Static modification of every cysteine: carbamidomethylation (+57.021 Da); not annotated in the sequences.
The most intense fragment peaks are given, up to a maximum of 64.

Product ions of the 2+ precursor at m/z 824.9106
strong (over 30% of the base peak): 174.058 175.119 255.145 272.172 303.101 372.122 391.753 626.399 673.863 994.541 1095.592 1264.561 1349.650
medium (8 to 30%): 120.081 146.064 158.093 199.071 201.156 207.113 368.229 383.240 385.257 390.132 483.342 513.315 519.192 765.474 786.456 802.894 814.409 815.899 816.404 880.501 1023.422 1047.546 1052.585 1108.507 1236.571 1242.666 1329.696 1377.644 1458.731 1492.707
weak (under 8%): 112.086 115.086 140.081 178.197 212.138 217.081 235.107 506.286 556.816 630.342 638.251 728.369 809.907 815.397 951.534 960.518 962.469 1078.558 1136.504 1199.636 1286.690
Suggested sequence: (+42.01)-MESFTNDRLQLPR
Confidence in the match: very high
Formula: C70H113N21O23S; Precursor error: +1.7 ppm; Explained intensity: 86%; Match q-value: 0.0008; Protein's organism: Mus musculus; Observed mass: 1647.807 Da; Residues the ladder does not order: N6-D7
Ion assignments:
ion	m/z
R-NH3 immonium	112.086
F immonium	120.081
a1	146.064
y1-NH3	158.093
b1	174.058
y1	175.119
internal-ES-H2O	199.071
internal-SF-CO	207.113
internal-ES	217.081
internal-SF	235.107
y2-NH3	255.145
y2	272.172
b2	303.101
y3-NH3	368.229
b3-H2O	372.122
y6-NH3²⁺	383.240
y3	385.257
b3	390.132
y6²⁺	391.753
y8²⁺	506.286
y4	513.315
b4-H2O	519.192
y9²⁺	556.816
y5	626.399
y10²⁺	630.342
b5	638.251
y11²⁺	673.863
y6-NH3	765.474
prec-H2O²⁺	815.899
prec-NH3²⁺	816.404
y7-NH3	880.501
y8-NH3	994.541
b8	1023.422
y9-NH3	1095.592
a9	1108.507
b9	1136.504
a10	1236.571
y10-NH3	1242.666
b10	1264.561
y11-NH3	1329.696
a11	1349.650
b11	1377.644
y12-NH3	1458.731

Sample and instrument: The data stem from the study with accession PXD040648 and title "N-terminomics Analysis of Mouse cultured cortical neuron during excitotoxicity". Species of origin: Mus musculus. RIPA lysates, acetone precipitation, reduction/alkylation, light/heavy formaldehyde dimethylation, 1:1 mixing, trypsin digestion, polyglycerol-aldehyde negative selection of N-terminal peptides (TAILS), SDB-RPS desalting, fractionation, LC-MS/MS on LTQ-Orbitrap. Sample conditions: strain: C57BL/6; material: primary cortical neurons (embryonic, 7 days in vitro); medium: neurobasal medium with B27; extract: N-terminal peptide enrichment (TAILS); fraction: fraction 1. The enzyme used for digestion was trypsin. How were the spectra acquired? On LTQ Orbitrap, using HCD.